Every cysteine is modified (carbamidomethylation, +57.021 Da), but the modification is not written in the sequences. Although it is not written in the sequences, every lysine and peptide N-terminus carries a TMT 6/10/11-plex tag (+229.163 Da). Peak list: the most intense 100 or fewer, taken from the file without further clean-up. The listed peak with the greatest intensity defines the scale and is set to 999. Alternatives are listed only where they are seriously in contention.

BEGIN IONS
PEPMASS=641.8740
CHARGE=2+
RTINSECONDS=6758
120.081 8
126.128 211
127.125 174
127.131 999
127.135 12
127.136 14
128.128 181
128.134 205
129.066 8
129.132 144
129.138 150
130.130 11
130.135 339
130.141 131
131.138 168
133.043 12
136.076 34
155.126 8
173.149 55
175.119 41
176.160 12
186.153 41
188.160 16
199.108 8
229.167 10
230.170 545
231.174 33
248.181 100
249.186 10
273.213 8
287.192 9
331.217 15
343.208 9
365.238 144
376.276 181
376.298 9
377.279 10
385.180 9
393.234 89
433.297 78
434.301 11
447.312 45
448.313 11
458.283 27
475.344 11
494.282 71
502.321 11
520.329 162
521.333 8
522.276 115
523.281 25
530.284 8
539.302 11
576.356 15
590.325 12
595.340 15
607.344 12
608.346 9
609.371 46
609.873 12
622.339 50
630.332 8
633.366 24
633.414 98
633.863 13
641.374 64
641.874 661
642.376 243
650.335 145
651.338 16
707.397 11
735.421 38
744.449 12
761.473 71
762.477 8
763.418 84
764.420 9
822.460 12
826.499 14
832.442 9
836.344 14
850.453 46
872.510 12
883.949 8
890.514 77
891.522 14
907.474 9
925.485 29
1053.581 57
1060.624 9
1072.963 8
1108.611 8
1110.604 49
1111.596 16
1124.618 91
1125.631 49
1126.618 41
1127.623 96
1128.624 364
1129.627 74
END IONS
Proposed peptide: YEQLSGK [99%]
Precursor mass error: +0.0 ppm; Share of listed intensity explained: 78%; Bond coverage: 6 of 6; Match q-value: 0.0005; Protein: Phosphatidylethanolamine-binding protein 1 (PEBP1, P30086); Location: 181-187; Species: Homo sapiens; Stretches of unproven order: none
Peak labels: 376.276 -> y1, 433.297 -> y2, 520.329 -> y3, 633.414 -> y4, 761.473 -> y5, 890.514 -> y6, 393.234 -> b1, 522.276 -> b2, 650.335 -> b3, 763.418 -> b4, 850.453 -> b5, 907.474 -> b6, 502.321 -> y3-18, 744.449 -> y5-17, 872.510 -> y6-18, 832.442 -> b5-18, 365.238 -> a1, 494.282 -> a2, 622.339 -> a3, 735.421 -> a4, 822.460 -> a5, 633.366 -> precursor-17^2, 641.874 -> precursor^2, 136.076 -> Imm-Y, 230.170 -> whole tag, 126.128 -> tag reporter, 127.125 -> tag reporter, 127.131 -> tag reporter, 127.135 -> tag reporter, 127.136 -> tag reporter, 128.128 -> tag reporter, 128.134 -> tag reporter, 129.132 -> tag reporter, 129.138 -> tag reporter, 130.130 -> tag reporter, 130.135 -> tag reporter, 130.141 -> tag reporter, 131.138 -> tag reporter, 231.174 -> whole tag+i, 377.279 -> y1+i, 434.301 -> y2+i, 521.333 -> y3+i, 523.281 -> b2+i, 633.863 -> precursor-17^2+i, 642.376 -> precursor^2+i, 651.338 -> b3+i, 762.477 -> y5+i, 764.420 -> b4+i, 891.522 -> y6+i

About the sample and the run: The sample is from Homo sapiens. Recorded for this sample: material: lung tissue; clinical group: never-smoker lung adenocarcinoma without EGFR or ALK alteration; extract: tryptic peptides, high-pH reversed-phase fraction, global proteome; fraction: 21. For digestion, trypsin was used. Precursors were fragmented using HCD; instrument: Q Exactive.